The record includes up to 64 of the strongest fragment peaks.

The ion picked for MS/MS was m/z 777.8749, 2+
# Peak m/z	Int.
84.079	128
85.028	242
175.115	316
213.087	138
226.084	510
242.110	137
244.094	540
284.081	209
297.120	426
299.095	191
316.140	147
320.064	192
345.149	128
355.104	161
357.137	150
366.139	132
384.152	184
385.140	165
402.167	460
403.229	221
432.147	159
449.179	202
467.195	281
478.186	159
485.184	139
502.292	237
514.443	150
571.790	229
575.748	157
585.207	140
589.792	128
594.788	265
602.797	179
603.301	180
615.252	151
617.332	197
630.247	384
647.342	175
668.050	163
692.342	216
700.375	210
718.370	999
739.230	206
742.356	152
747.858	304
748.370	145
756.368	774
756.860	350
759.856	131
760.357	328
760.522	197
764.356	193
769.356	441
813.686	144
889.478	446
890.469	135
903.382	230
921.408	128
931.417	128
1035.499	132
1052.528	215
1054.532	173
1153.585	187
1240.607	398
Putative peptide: ENASTYK[+43.0058]TDVLDR [fairly high, 90%]
Chemical formula: C64H103N19O26
Mass error: +2.0 ppm
Intensity explained: 40%
Backbone bonds with an ion: 9 of 12
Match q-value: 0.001
From protein: Adhesin (znuA, I3R775)
Location: 197-209
Taxon: Haloferax mediterranei
Fragment matches: 226.084 -> b_2-H2O, 244.094 -> b_2, 297.120 -> b_3-H2O, 384.152 -> b_4-H2O, 385.140 -> b_4-NH3, 402.167 -> b_4, 403.229 -> y_3, 502.292 -> y_4, 617.332 -> y_5, 700.375 -> y_6-H2O, 718.370 -> y_6, 769.356 -> parent-NH3^2, 889.478 -> y_7, 921.408 -> b_8-NH3, 1035.499 -> y_8-NH3, 1052.528 -> y_8, 1153.585 -> y_9, 1240.607 -> y_10

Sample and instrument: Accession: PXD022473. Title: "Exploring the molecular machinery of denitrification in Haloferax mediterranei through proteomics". The origin of the sample is Haloferax mediterranei ATCC 33500. Conditions of this sample: strain: R-4 (ATCC 33500); material: membrane fraction (detergent micelles); genotype: wild type; treatment: anaerobic with 50 mM nitrate (denitrifying); time: 6 days anaerobic incubation; medium: 20% salt water with 0.5% yeast extract; extract: Triton X-100 solubilised membrane proteins; method: reversed-phase peptide LC, positive ESI QTOF, Auto MS/MS. The proteins had been digested by trypsin. Dissociation method: CID.